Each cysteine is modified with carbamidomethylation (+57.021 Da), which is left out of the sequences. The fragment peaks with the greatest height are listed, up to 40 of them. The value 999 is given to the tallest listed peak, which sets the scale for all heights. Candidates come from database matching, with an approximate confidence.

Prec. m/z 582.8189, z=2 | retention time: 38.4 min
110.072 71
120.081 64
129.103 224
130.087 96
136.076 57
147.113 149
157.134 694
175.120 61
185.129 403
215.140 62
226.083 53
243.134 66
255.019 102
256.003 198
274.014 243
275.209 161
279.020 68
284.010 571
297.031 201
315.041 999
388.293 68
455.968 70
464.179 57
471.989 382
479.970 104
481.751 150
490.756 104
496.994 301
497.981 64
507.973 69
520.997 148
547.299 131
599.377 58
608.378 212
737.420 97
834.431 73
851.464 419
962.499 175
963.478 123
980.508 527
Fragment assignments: y1 = 147.113; y2 = 275.209; y3 = 388.293; y5 = 608.378; y6 = 737.420; y7 = 851.464; y8 = 980.508; y8 2+ = 490.756; y9 2+ = 547.299; b2 = 185.129; y1-H2O = 129.103; y1-NH3 = 130.087; y7-NH3 = 834.431; y8-H2O = 962.499; y8-NH3 = 963.478; y8-H2O 2+ = 481.751; a2 = 157.134; internal-LE-CO = 215.140; internal-LE = 243.134; internal-NEGY = 464.179; imm(Y) = 136.076
Candidate: ALENEGYIKK (confident)
Modified residues: none
Molecular formula: C52H85N13O17
Monoisotopic mass: 1163.6186 Da
Measured neutral mass: 1163.623 Da
Order not fixed by the main ion series: G6-Y7

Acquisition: This one is from Homo sapiens. Precursors were fragmented using HCD.